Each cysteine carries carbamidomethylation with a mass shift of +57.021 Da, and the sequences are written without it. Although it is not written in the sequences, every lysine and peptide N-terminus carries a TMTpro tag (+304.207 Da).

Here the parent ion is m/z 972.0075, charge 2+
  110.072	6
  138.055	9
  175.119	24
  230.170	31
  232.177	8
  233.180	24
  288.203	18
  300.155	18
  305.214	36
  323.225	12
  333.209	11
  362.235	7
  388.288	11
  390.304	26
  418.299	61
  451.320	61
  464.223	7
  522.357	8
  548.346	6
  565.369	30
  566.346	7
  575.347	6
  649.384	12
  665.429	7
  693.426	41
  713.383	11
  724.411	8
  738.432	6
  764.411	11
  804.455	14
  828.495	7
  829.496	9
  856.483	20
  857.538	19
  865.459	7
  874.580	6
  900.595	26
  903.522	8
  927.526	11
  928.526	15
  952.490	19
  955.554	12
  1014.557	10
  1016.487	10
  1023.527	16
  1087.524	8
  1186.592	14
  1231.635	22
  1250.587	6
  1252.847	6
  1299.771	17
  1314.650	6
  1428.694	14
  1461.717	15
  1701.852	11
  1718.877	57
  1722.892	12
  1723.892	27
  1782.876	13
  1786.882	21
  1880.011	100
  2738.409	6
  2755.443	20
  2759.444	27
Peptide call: LFQYASTDM[Oxidation]DK
Assignment confidence: very high
Alternatives: none found
Modified residues: oxidation on M9 | Chemical formula: C74[13C]14H137N15[15N]4O27S | Intensity explained: 41% | Backbone bonds with an ion: 9 of 10 | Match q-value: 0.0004 | Neutral mass: 1942.000 Da
Fragment matches: b1 (418.299); y1 (451.320); b3 (693.426); cleaved tag (305.214); b2 (565.369); a1 (390.304); b4 (856.483); y6-CH4SO (952.490); y7-CH4SO (1023.527); y10-CH4SO (1461.717); b10-CH4SO (1428.694); y8-CH4SO (1186.592); y3-CH4SO (649.384); y4-CH4SO (764.411); b5 (927.526); y3 (713.383); y6 (1016.487); b6 (1014.557); y7 (1087.524); y5-CH4SO (865.459); y2 (566.346); a4 (828.495); a3 (665.429); y9-CH4SO (1314.650); y8 (1250.587)

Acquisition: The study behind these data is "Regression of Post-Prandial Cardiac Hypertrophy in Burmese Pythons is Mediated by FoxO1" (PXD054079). The sample originates from Python bivittatus. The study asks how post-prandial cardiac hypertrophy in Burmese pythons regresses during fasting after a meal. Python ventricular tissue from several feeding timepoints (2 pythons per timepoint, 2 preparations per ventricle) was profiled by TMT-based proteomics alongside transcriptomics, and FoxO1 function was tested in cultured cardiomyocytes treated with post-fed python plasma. Experimental condition: material: heart ventricle tissue; mixed: pooled feeding timepoints (TMT multiplex). Digestion was done with trypsin. MS instrument: Q Exactive HF-X. Charge deconvolution was applied to those fragments whose charge was readable.